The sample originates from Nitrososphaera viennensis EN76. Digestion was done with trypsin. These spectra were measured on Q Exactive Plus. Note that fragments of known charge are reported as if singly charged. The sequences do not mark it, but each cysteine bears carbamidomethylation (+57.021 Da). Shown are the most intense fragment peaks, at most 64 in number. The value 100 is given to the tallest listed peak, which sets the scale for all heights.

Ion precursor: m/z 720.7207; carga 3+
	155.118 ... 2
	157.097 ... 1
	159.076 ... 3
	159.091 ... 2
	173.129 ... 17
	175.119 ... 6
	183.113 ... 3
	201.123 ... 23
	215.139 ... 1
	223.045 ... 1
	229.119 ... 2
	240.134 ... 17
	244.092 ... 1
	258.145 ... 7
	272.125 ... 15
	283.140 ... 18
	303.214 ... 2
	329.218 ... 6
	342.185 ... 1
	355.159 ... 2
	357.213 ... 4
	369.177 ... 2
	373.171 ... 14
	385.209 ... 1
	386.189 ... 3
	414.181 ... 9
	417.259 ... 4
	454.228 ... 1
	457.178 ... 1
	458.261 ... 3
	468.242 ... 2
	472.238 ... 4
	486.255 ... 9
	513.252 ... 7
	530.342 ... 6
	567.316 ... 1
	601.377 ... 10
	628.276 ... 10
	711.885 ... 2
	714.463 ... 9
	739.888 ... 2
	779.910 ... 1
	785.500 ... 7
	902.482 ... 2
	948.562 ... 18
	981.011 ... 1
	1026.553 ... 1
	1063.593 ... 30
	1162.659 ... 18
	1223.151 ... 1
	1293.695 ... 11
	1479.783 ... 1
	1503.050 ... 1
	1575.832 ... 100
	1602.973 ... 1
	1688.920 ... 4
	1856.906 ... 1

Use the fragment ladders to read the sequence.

With a charge of 3+, the precursor at m/z 720.7207 amounts to 2159.140 Da as a neutral molecule.

y ions in order from the C-terminus, measured from water plus a proton (19.018):
y1 175.119: +156.101 = R
y2 303.214: +128.095 = K
y3 417.259: +114.045 = N
y4 530.342: +113.083 = L/I
y5 601.377: +71.035 = A
y6 714.463: +113.086 = L/I
y7 785.500: +71.037 = A
y8 948.562: +163.062 = Y
y9 1063.593: +115.031 = D
y10 1162.659: +99.066 = V
y11 1293.695: +131.036 = M
y 1575.832: +282.137 = unidentified residues
y 1688.920: +113.088 = L/I
Delta mass, final y ion to intact peptide (MH+): 471.23 = unidentified residues

The b-ion series, read from the N-terminus, with a start of 1.007 (one proton):
b2 201.123: +200.116 = perhaps L/I + S, or T + V (order unknown)
b3 258.145: +57.022 = G
b4 357.213: +99.068 = V
b5 472.238: +115.025 = D

Sequence with mass gaps: {200.116}GVDL{282.137}MVDYALALNKR. L is written for L/I.

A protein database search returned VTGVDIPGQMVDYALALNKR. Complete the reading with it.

200.116 = VT (calculated 200.116)
282.137 = PGQ (calculated 282.133)
The peptide's calculated mass is 2159.141 Da.

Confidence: firm, 99%
Ions assigned:
m/z 175.119: y1
m/z 303.214: y2
m/z 417.259: y3
m/z 530.342: y4
m/z 601.377: y5
m/z 714.463: y6
m/z 785.500: y7
m/z 948.562: y8
m/z 1063.593: y9
m/z 1162.659: y10
m/z 1293.695: y11
m/z 739.888: y13 2+
m/z 1575.832: y14
m/z 1688.920: y15
m/z 902.482: y16 2+
m/z 201.123: b2
m/z 258.145: b3
m/z 357.213: b4
m/z 472.238: b5
m/z 779.910: y14-NH3 2+
m/z 183.113: b2-H2O
m/z 240.134: b3-H2O
m/z 454.228: b5-H2O
m/z 567.316: b6-H2O
m/z 173.129: a2
m/z 329.218: a4
m/z 157.097: internal GV
m/z 159.076: internal TG
m/z 229.119: internal DI
m/z 272.125: internal GVD
m/z 283.140: internal PGQ
m/z 373.171: internal TGVD
m/z 385.209: internal GVDI
m/z 414.181: internal PGQM
m/z 513.252: internal PGQMV
m/z 628.276: internal PGQMVD